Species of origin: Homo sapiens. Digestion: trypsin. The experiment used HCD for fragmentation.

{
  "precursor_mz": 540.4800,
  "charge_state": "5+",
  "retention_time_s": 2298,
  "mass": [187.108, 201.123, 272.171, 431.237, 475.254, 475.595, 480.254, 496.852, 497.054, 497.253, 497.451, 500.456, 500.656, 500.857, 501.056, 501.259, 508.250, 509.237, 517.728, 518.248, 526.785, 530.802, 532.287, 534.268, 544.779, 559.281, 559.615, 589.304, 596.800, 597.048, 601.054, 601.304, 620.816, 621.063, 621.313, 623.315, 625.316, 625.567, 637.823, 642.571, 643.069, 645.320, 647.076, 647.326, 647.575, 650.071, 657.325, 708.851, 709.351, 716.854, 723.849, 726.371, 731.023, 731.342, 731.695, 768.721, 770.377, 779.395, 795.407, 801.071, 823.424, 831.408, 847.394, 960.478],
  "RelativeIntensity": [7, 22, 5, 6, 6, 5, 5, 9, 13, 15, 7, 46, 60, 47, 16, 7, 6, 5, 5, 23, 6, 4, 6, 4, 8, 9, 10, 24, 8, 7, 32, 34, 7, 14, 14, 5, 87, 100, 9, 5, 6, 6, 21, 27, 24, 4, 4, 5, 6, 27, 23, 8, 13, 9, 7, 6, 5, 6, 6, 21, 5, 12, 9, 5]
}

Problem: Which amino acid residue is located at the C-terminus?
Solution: Residue: arginine (R).

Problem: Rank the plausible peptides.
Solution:
- ISPPIKEEETKGDSVEKNQGTQQR (near certain, 99%)

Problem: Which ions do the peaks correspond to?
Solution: {"y3": 431.237, "y4": 532.287, "y5": 589.304, "y7": 831.408, "y8(2+)": 480.254, "y9(2+)": 544.779, "y11(2+)": 637.823, "y13(2+)": 723.849, "y15(3+)": 559.281, "y17(3+)": 645.320, "y19(3+)": 731.023, "y20(3+)": 768.721, "y21(3+)": 801.071, "y22(5+)": 500.456, "b2": 201.123, "y22(5+)+i": 500.656, "y22(5+)+2i": 500.857, "y22(5+)+3i": 501.056, "y15(3+)+i": 559.615}